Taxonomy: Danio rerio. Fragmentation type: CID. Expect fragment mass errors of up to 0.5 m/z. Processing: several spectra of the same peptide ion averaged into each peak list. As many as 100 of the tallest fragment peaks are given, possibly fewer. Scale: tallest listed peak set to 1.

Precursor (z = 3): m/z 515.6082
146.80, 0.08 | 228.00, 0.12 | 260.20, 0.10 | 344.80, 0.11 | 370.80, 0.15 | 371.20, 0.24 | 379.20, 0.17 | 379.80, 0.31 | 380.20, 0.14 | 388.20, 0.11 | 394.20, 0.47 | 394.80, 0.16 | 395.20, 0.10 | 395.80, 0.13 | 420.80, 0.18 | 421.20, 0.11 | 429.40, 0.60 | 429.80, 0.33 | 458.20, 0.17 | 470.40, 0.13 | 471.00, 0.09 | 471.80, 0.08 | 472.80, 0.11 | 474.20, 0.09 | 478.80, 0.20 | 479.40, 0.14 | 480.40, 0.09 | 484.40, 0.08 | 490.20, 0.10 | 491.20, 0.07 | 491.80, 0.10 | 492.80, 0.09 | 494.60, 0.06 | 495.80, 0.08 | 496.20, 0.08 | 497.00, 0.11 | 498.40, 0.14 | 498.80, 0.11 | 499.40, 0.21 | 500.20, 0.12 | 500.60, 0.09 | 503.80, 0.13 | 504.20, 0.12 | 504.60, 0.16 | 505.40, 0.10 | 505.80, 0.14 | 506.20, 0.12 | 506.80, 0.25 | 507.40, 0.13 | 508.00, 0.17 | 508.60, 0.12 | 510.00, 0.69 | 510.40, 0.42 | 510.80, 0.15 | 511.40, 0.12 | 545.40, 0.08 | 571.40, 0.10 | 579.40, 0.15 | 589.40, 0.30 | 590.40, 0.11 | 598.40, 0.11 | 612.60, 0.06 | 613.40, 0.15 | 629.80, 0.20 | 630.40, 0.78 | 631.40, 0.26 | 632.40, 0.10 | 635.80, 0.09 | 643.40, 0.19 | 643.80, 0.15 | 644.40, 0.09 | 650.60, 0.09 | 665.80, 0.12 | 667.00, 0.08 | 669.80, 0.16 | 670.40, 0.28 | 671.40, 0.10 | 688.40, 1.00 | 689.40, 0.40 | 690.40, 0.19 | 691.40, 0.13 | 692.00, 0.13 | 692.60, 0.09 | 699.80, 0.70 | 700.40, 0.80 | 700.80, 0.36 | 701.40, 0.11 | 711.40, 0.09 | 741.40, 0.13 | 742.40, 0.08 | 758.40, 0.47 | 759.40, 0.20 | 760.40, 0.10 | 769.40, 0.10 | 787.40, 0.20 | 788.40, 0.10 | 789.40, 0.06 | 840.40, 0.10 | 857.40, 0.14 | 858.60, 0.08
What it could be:
- LTDC(cam)VVVQNQQLK: 99%
Mods: carbamidomethylation on C4; Molecular formula: C65H113N19O22S; Explained intensity: 42%; Bonds covered: 8 of 12
Labelled peaks:
* 260.20 = y(2)
* 344.80 = b(6)^2
* 379.80 = y(6)^2
* 388.20 = y(3)
* 394.20 = b(7)^2
* 429.40 = y(7)^2
* 478.80 = y(8)^2
* 490.20 = b(4)
* 510.00 = precursor-H2O^3
* 579.40 = b(10)^2
* 589.40 = b(5)
* 590.40 = b(5)+i
* 613.40 = y(5)-NH3
* 630.40 = y(5)
* 631.40 = y(5)+i
* 643.40 = b(11)^2
* 688.40 = b(6)
* 689.40 = b(6)+i
* 699.80 = b(12)^2
* 758.40 = y(6)
* 759.40 = y(6)+i
* 787.40 = b(7)
* 788.40 = b(7)+i